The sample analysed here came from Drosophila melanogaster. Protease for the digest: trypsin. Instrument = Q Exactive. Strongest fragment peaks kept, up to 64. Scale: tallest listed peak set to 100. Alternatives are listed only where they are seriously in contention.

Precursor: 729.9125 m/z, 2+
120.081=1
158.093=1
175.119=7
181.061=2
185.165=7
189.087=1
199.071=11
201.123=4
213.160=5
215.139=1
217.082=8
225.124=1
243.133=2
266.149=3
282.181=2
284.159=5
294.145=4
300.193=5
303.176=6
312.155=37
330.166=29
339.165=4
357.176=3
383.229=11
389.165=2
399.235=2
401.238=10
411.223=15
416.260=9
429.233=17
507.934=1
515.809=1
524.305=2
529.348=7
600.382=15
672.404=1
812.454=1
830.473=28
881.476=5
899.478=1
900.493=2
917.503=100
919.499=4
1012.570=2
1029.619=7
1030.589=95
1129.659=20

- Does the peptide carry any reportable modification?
  The answer is no.

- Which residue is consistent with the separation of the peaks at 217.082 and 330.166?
  Observed 113.084, residue mass 113.084, matched to leucine or isoleucine (L/I).

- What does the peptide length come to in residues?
  A total of 13 residues.

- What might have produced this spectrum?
  1) ESLVISTEAILQR | 99%

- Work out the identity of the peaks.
  y1-NH3 = 158.09; y1 = 175.12; LV-CO internal = 185.17; a2 = 189.09; b2-H2O = 199.07; SL internal = 201.12; LV internal = 213.16; b2 = 217.08; SLV-H2O internal = 282.18; SLV internal = 300.19; y2 = 303.18; b3-H2O = 312.16; b3 = 330.17; STEA internal = 389.17; y3-NH3 = 399.24; a4 = 401.24; b4-H2O = 411.22; y3 = 416.26; b4 = 429.23; b5-H2O = 524.31; y4 = 529.35; y5 = 600.38; y7-H2O = 812.45; y7 = 830.47; y8 = 917.50; y9-H2O = 1012.57; y9 = 1030.59; y10 = 1129.66

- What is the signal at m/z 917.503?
  m/z 917.503: y8, the last 8 residues (STEAILQR), charge 1+.

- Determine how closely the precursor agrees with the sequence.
  We calculate m/z 729.9118, so the error is +1.0 ppm.

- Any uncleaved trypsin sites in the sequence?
  Count: 0.

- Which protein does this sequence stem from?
  Dynein axonemal heavy chain 2 (kl-2, Q5LJP0), residues 2972 to 2984 (not unique: other genes encoding it, 1).